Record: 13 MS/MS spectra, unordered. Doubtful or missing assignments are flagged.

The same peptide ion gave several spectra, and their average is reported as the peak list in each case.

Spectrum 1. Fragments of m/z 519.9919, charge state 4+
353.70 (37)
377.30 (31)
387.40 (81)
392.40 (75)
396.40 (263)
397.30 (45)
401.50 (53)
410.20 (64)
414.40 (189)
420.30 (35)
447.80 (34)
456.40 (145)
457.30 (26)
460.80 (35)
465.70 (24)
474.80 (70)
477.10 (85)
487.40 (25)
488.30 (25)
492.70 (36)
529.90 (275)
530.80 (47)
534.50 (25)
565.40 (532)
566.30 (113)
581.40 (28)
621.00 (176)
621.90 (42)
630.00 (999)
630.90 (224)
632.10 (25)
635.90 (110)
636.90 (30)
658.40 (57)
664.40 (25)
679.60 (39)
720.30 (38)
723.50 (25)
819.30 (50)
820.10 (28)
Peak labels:
* 456.40 = y7^2+
* 474.80 = b8^2+
* 529.90 = y8^2+
* 565.40 = y4
* 566.30 = y4 13C
* 621.00 = y10-H2O^2+
* 630.00 = y10^2+
* 635.90 = y15^3+
* 679.60 = y11^2+
* 720.30 = b6
* 819.30 = b7
Proposed peptide: GDYHC[Carbamidomethyl]SVEAFQAFHRPR (0.99)
Calculated monoisotopic mass: 2075.9384 Da; From protein: Homocysteine S-methyltransferase (mmuM, Q47690); Protein positions: 137-153; Protein's organism: Escherichia coli

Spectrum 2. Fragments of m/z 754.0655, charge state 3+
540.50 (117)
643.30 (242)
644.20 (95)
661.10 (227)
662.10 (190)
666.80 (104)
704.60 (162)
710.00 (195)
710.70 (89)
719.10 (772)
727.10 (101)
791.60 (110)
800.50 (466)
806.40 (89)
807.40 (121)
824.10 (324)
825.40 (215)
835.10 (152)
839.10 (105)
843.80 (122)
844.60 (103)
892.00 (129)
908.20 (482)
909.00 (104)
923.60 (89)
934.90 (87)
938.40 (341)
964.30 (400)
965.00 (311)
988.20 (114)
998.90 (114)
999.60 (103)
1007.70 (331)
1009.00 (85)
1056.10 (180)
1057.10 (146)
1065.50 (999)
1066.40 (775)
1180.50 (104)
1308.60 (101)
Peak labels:
* 643.30 = y6-H2O
* 644.20 = y6-H2O 13C
* 661.10 = y6
* 710.00 = b14-H2O^2+
* 719.10 = b14^2+
* 800.50 = b15^2+
* 807.40 = b8-H2O or y7-NH3
* 824.10 = y7
* 825.40 = b8
* 843.80 = b16^2+
* 908.20 = b17^2+
* 964.30 = b18^2+
* 988.20 = y18^2+
* 998.90 = b19-H2O^2+
* 1007.70 = b19^2+
* 1056.10 = b20-H2O^2+
* 1065.50 = y9
* 1066.40 = y9 13C
* 1180.50 = y10
Proposed peptide: ATLKPEGQAALDQLYSQLSNL (0.99)
Calculated monoisotopic mass: 2259.1747 Da; From protein: Outer membrane protein A (ompA, P0A910); Protein positions: 228-248; Protein's organism: Escherichia coli

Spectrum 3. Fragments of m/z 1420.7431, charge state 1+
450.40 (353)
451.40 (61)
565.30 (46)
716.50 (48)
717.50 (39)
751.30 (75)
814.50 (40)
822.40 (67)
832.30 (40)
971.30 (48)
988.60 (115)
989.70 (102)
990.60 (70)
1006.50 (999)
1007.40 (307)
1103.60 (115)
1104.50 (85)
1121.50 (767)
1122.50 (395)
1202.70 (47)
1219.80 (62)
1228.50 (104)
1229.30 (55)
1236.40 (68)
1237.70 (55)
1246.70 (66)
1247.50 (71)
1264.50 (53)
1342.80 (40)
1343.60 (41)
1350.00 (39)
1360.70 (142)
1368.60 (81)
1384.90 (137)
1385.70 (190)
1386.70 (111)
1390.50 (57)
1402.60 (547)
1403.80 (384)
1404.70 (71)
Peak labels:
* 450.40 = y3
* 451.40 = y3 13C
* 822.40 = y7
* 988.60 = y9-H2O
* 1006.50 = y9
* 1007.40 = y9 13C
* 1103.60 = y10-H2O
* 1104.50 = y10-H2O 13C
* 1121.50 = y10
* 1122.50 = y10 13C
* 1228.50 = b12-H2O
* 1229.30 = b12-H2O 13C
* 1402.60 = prec-H2O
Proposed peptide: ALDDAIASVDKFR (0.99)
Calculated monoisotopic mass: 1419.7358 Da; From protein: Flagellin (fliC, P04949); Protein positions: 413-425; Protein's organism: Escherichia coli

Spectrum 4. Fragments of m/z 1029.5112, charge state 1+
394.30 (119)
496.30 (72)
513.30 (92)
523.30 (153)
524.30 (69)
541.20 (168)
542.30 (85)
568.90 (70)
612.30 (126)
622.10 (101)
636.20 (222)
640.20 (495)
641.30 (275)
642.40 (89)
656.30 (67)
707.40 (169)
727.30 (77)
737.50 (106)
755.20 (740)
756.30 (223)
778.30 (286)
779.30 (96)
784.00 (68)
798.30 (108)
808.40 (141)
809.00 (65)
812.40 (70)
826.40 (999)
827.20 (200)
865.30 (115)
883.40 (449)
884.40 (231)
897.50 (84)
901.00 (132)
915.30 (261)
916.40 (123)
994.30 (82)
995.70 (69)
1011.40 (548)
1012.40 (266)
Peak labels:
* 394.30 = b5
* 513.30 = a6
* 523.30 = b6-H2O
* 524.30 = b6-H2O 13C
* 541.20 = b6
* 612.30 = a7
* 622.10 = b7-H2O
* 636.20 = y6
* 640.20 = b7
* 641.30 = b7 13C
* 707.40 = y7
* 727.30 = a8
* 755.20 = b8
* 756.30 = b8 13C
* 778.30 = y8
* 779.30 = y8 13C
* 798.30 = a9
* 808.40 = b9-H2O
* 826.40 = b9
* 865.30 = b10-H2O
* 883.40 = b10
* 884.40 = b10 13C
* 897.50 = y9-H2O
* 915.30 = y9
* 916.40 = y9 13C
* 1011.40 = prec-H2O
Proposed peptide: GGHAAFVDAGK (0.99)
Calculated monoisotopic mass: 1028.5039 Da; From protein: Tryptophanase (tnaA, P0A853); Protein positions: 356-366; Protein's organism: Escherichia coli

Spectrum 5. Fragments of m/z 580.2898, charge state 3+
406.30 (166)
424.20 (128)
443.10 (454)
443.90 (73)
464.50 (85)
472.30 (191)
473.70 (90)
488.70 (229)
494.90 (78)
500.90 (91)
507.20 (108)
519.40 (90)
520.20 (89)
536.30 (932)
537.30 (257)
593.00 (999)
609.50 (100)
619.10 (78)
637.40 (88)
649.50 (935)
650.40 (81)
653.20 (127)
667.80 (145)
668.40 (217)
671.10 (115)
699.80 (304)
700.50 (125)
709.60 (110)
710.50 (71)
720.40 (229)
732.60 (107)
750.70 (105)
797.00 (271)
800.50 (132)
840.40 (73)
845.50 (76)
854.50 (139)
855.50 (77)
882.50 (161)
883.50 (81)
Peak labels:
* 424.20 = b5-H2O
* 443.10 = y7^2+
* 472.30 = y4
* 536.30 = y8^2+
* 593.00 = y9^2+
* 609.50 = y5
* 649.50 = y10^2+
* 668.40 = b7
* 699.80 = y11^2+
* 709.60 = b13-H2O^2+
* 720.40 = y6-H2O
* 750.70 = y12^2+
* 854.50 = b8
* 855.50 = b8 13C
Proposed peptide: E[Glu->pyro-Glu]GATTLLWFEHPAER (0.99)
Calculated monoisotopic mass: 1737.8475 Da; From protein: tRNA-modifying protein YgfZ (ygfZ, P0ADE8); Protein positions: 146-160; Protein's organism: Escherichia coli

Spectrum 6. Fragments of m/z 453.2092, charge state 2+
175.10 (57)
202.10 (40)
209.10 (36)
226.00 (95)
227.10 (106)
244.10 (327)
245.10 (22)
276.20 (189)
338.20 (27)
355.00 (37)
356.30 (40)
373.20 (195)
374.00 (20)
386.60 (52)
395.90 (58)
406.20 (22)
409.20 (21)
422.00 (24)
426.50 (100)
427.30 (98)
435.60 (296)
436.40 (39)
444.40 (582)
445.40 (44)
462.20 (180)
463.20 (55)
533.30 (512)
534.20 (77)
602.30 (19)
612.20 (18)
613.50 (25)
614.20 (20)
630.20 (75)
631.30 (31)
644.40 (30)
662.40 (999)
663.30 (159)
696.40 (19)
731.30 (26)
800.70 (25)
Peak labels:
* 175.10 = y1
* 226.00 = b2-H2O
* 227.10 = b2-NH3
* 244.10 = b2
* 276.20 = y2
* 373.20 = b3
* 395.90 = y6^2+
* 444.40 = prec-H2O^2+
* 462.20 = y3
* 463.20 = y3 13C
* 533.30 = y4
* 534.20 = y4 13C
* 612.20 = b5-H2O
* 630.20 = b5
* 631.30 = b5 13C
* 644.40 = y5-H2O
* 662.40 = y5
* 663.30 = y5 13C
* 731.30 = b6
Proposed peptide: DQEAWTR (0.99)
Calculated monoisotopic mass: 904.4039 Da; From protein: Maltodextrin phosphorylase (malP, P00490); Protein positions: 761-767; Protein's organism: Escherichia coli

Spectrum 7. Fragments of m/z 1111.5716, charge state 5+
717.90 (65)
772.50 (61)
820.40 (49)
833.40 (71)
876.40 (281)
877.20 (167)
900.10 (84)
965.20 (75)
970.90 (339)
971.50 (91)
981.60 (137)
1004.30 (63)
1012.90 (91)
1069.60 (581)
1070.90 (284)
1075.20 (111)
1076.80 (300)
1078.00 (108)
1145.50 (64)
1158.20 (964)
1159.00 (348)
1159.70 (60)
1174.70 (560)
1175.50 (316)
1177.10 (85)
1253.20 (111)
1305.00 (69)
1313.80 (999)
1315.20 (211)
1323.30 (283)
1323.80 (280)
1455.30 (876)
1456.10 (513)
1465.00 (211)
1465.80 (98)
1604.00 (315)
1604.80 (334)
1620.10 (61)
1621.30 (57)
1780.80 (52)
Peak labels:
* 833.40 = b8-H2O
* 900.10 = b17^2+
* 970.90 = y27^3+
* 981.60 = y18^2+
* 1012.90 = b19^2+
* 1069.60 = y30^3+ or y10-H2O
* 1076.80 = b20^2+ or b10
* 1158.20 = y21^2+
* 1174.70 = b22^2+
* 1323.30 = b25^2+
* 1455.30 = y27^2+
* 1465.00 = b28^2+
* 1604.00 = y30^2+
* 1780.80 = b17-H2O
Proposed peptide: EPAPVEEVKPAPEQPAEPQQPVPTVPSVPTIPQQPGPIEHEDQTAPPAPHIR (0.60)

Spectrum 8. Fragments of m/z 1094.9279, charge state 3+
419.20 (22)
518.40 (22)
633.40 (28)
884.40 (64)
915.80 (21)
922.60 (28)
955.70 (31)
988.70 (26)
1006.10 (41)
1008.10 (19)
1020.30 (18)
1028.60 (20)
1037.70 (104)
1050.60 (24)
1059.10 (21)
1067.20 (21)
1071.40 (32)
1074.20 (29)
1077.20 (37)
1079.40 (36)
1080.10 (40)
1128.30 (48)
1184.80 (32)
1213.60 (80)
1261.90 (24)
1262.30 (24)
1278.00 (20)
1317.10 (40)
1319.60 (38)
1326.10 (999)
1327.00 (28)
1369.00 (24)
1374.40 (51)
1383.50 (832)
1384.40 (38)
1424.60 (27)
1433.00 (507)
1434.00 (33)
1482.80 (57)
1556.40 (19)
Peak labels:
* 419.20 = b4
* 518.40 = b5
* 633.40 = b6
* 884.40 = y25^3+
* 922.60 = y26^3+
* 955.70 = y27^3+
* 988.70 = y28^3+
* 1028.60 = b10
* 1037.70 = y29^3+
* 1077.20 = b21^2+
* 1128.30 = y21^2+
* 1184.80 = y22^2+
* 1213.60 = y23^2+
* 1326.10 = y25^2+
* 1374.40 = y26-H2O^2+
* 1383.50 = y26^2+
* 1433.00 = y27^2+
Proposed peptide: ATFVVDPQGIIQAIEVTAEGIGRDASDLLRK (0.90)
Calculated monoisotopic mass: 3281.7620 Da; From protein: Alkyl hydroperoxide reductase C (ahpC, P0AE08); Protein positions: 121-151; Protein's organism: Escherichia coli

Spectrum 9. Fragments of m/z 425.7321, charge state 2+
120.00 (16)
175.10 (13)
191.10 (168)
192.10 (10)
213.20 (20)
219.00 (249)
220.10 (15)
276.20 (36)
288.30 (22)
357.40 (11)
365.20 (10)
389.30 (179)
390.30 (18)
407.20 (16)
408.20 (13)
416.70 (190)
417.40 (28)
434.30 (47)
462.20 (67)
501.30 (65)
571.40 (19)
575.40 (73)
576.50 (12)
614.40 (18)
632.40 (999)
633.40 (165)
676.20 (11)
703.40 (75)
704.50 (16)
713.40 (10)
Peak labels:
* 191.10 = a2
* 219.00 = b2
* 276.20 = b3
* 389.30 = y3
* 390.30 = y3 13C
* 416.70 = prec-H2O^2+
* 434.30 = a4
* 462.20 = b4
* 575.40 = y4
* 576.50 = y4 13C
* 632.40 = y5
* 633.40 = y5 13C
* 703.40 = y6
* 704.50 = y6 13C
Proposed peptide: FAGWTLR (0.99)
Calculated monoisotopic mass: 849.4497 Da; From protein: Phospholipase A1 (pldA, P0A921); Protein positions: 148-154; Protein's organism: Escherichia coli

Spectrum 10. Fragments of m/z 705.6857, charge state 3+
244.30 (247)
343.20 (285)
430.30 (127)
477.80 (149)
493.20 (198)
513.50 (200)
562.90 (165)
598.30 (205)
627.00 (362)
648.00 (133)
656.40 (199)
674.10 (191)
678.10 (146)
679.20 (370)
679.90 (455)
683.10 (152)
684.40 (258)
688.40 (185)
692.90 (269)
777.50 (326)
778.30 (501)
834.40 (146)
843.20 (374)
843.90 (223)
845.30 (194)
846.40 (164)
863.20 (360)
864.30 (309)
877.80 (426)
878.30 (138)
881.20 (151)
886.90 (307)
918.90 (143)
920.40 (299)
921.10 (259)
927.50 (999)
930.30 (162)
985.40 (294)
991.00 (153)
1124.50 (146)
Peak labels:
* 343.20 = y3
* 430.30 = y4
* 562.90 = y10^2+
* 598.30 = y11^2+ or b13^2+
* 627.00 = y12^2+
* 656.40 = y6
* 679.20 = b7
* 679.90 = b14^2+
* 834.40 = b17-H2O^2+
* 843.20 = b17^2+
* 845.30 = b9-H2O
* 877.80 = b18-H2O^2+
* 886.90 = b18^2+
* 920.40 = b10
* 921.10 = y18-H2O^2+
* 927.50 = b19-H2O^2+
* 930.30 = y18^2+
* 1124.50 = y10
Proposed peptide: AGQGSYDALGAGM[Oxidation]YTLLSVPK (0.99)
Calculated monoisotopic mass: 2114.0354 Da; From protein: Lipopolysaccharide export system permease protein LptG (lptG, P0ADC6); Protein positions: 42-62; Protein's organism: Escherichia coli

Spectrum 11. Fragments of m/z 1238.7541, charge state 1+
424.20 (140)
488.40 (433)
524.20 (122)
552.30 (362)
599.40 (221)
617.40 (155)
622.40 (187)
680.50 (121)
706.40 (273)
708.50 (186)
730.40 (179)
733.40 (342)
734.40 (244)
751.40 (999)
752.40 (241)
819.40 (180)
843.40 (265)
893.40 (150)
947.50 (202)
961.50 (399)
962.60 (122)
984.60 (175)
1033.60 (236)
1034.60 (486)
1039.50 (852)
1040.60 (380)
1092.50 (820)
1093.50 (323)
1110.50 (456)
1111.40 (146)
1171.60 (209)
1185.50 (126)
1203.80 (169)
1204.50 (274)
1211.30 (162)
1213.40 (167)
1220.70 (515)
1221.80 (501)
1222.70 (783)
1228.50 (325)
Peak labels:
* 622.40 = b6
* 730.40 = y6
* 733.40 = b7-H2O
* 751.40 = b7
* 752.40 = b7 13C
* 843.40 = y7
* 961.50 = b9
* 962.60 = b9 13C
* 1039.50 = y9
* 1040.60 = y9 13C
* 1092.50 = b10
* 1093.50 = b10 13C
* 1220.70 = prec-H2O
Proposed peptide: AKPVLLEPIMK (0.99)
Calculated monoisotopic mass: 1237.7468 Da; From protein: Elongation factor G (fusA, P0A6M8); Protein positions: 608-618; Protein's organism: Escherichia coli

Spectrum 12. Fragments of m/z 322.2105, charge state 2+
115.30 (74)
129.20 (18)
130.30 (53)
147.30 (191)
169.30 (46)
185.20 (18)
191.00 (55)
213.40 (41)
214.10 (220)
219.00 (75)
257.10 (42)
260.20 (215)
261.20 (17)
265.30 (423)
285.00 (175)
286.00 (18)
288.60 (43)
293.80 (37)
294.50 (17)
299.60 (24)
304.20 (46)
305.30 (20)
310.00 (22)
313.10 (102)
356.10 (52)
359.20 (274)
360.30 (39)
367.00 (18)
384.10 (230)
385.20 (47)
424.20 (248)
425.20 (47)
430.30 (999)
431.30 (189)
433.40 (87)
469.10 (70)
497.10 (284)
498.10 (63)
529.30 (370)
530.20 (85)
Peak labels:
* 147.30 = y1
* 214.10 = b3
* 260.20 = y2
* 265.30 = y5^2+
* 285.00 = b4
* 293.80 = y6^2+
* 313.10 = prec-H2O^2+
* 359.20 = y3
* 360.30 = y3 13C
* 384.10 = b5
* 385.20 = b5 13C
* 430.30 = y4
* 431.30 = y4 13C
* 497.10 = b6
* 498.10 = b6 13C
* 529.30 = y5
* 530.20 = y5 13C
Proposed peptide: GGVAVIK (0.65); else GGVAVLK (0.35)
The I/L forms fit the peaks equally well.

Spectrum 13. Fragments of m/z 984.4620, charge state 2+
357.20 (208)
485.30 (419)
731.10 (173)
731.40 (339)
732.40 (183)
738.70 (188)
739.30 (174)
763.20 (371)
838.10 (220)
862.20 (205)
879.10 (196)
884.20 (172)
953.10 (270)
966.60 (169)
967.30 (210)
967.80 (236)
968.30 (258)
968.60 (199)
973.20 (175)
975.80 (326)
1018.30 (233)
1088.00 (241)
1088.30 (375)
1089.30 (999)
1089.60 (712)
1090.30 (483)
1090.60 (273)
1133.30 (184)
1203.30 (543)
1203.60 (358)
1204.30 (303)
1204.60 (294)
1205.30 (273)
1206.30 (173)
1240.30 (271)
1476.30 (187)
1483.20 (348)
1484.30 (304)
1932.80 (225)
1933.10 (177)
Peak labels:
* 357.20 = y3
* 485.30 = y4
* 738.70 = y12^2+
* 763.20 = y6
* 862.20 = b8-NH3
* 879.10 = b8
* 1089.30 = y9
* 1203.30 = y10
* 1476.30 = y12
* 1483.20 = b13
* 1484.30 = b13 13C
Proposed peptide: FGATDC[Carbamidomethyl]INPNDYDKPIK (0.90)
Calculated monoisotopic mass: 1966.9095 Da; From protein: S-(hydroxymethyl)glutathione dehydrogenase (frmA, P25437); Protein positions: 230-246; Protein's organism: Escherichia coli

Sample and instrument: The sample was obtained from Escherichia coli. The method of fragmentation was CID. Fragments were measured at unit resolution, so match them within 0.5 m/z.